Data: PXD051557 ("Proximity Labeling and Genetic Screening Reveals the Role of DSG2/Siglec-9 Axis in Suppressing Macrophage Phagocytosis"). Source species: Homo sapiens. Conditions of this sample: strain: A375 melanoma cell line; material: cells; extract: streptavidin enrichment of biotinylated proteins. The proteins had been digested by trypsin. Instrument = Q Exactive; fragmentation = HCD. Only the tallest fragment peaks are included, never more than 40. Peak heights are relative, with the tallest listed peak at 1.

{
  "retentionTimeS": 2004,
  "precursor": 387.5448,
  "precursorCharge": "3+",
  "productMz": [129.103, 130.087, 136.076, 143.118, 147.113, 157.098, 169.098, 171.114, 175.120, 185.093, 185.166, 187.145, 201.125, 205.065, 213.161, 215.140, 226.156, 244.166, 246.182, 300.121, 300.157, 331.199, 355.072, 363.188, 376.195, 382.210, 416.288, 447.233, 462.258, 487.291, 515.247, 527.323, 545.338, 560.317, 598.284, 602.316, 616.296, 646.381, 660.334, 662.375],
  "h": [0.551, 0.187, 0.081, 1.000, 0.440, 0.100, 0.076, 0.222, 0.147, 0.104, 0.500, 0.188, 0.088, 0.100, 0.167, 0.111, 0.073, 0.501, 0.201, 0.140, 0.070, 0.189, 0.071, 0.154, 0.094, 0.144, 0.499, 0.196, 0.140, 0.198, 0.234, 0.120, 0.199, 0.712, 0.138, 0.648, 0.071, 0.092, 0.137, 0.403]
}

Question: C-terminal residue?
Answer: Lysine, written K.

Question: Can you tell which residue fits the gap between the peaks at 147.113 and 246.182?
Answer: The spacing of 99.069 matches valine (V), whose residue mass is 99.068.

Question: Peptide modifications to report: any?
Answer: No reportable modification.

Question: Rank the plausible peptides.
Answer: KSPSDTEGLVK
Conf.: almost certain, 99%

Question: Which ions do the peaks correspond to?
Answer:
129.103 y1-H2O
416.288 y4
147.113 y1
515.247 b5
246.182 y2
130.087 y1-NH3
382.210 b4-H2O
300.121 internal PSD
598.284 b6-H2O
527.323 y5-H2O
157.098 b3 2+
646.381 y6
616.296 b6
300.157 internal EGL